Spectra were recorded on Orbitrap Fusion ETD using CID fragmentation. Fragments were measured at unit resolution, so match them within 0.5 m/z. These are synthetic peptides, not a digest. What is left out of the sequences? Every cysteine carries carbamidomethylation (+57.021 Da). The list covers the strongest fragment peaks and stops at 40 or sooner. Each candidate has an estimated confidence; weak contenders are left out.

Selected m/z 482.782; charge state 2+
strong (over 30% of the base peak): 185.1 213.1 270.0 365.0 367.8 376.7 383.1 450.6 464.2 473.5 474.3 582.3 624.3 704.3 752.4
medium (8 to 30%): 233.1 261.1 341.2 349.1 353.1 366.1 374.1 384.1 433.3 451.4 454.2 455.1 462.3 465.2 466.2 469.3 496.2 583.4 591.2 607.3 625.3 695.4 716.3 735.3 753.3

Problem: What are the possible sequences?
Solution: VLQQLLNH (prob. 0.99)

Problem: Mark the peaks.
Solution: 270.0 -> y(2) +NH, 383.1 -> y(3) +L, 496.2 -> y(4) +L, 624.3 -> y(5) +Q, 752.4 -> y(6) +Q, 376.7 -> y(6)^2, 433.3 -> y(7)^2 +L, 213.1 -> b(2) +VL, 341.2 -> b(3) +Q, 469.3 -> b(4) +Q, 582.3 -> b(5) +L, 695.4 -> b(6) +L, 365.0 -> y(3)-H2O, 607.3 -> y(5)-NH3, 735.3 -> y(6)-NH3, 185.1 -> a(2), 473.5 -> precursor-H2O^2, 384.1 -> y(3) iso1, 583.4 -> b(5) iso1, 625.3 -> y(5) iso1, 753.3 -> y(6) iso1

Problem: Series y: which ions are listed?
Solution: y2, y3, y4, y5, y6 and y7.